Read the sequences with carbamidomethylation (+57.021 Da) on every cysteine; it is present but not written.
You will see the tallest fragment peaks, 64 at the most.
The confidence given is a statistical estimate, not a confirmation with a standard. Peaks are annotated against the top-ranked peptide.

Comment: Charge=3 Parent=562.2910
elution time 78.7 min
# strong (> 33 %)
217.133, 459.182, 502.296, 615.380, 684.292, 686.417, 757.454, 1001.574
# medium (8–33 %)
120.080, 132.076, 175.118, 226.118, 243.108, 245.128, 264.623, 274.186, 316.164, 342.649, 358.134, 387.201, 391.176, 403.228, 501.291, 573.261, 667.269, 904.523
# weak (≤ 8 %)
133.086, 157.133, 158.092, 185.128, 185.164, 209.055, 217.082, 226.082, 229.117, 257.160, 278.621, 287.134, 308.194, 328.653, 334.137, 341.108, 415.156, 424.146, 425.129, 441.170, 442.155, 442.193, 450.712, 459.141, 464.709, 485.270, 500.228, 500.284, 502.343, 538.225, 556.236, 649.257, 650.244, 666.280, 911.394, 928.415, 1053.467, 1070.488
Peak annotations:
ion	m/z
y1 +R	175.118
y2 +V	274.186
y3 +E	403.228
y4 +V	502.296
y5 +I	615.380
y5^2+	308.194
y6 +A	686.417
y7 +A	757.454
y8 +F	904.523
y9 +P	1001.574
y9^2+	501.291
b2 +NQ	243.108
b3 +D	358.134
b4 +T	459.182
b5 +P	556.236
b6 +Q	684.292
b8 +PF	928.415
b10 +AA	1070.488
y1-17	158.092
y2-17	257.160
y4-17	485.270
b2-17	226.082
b3-17	341.108
b4-18	441.170
b4-17	442.155
b5-18	538.225
b6-18	666.280
b6-17	667.269
b8-17	911.394
b10-17	1053.467
AI-28 internal	157.133
AI internal	185.128
DT internal	217.082
PF-28 internal	217.133
PQ internal	226.118
VE internal	229.117
PF internal	245.128
PFA internal	316.164
PFAA internal	387.201
QDTP internal	442.193
PFAAI internal	500.284
F immonium	120.080
Putative peptide: NQDTPQPFAAIVEVR (very high)
Modified residues: none
Chemical formula: C74H117N21O24
Intensity explained: 86%
Backbone bonds with an ion: 13 of 14
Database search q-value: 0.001
Protein: Uncharacterized protein (NVIE_016740, A0A060HS03)
Observed mass: 1683.851 Da
Termini: one end was not made by the enzyme

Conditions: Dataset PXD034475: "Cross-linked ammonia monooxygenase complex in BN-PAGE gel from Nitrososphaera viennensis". The biological material was derived from Nitrososphaera viennensis EN76. Conditions of this sample: strain: EN76; material: membrane protein complex (ammonia monooxygenase band); treatment: DSSO cross-linking; medium: freshwater medium with ammonium chloride and pyruvate, continuous culture; extract: DDM membrane extract, BN-PAGE band 7. Digestion of the proteins employed trypsin. The fragmentation method was HCD, and the measurements were made on Q Exactive HF.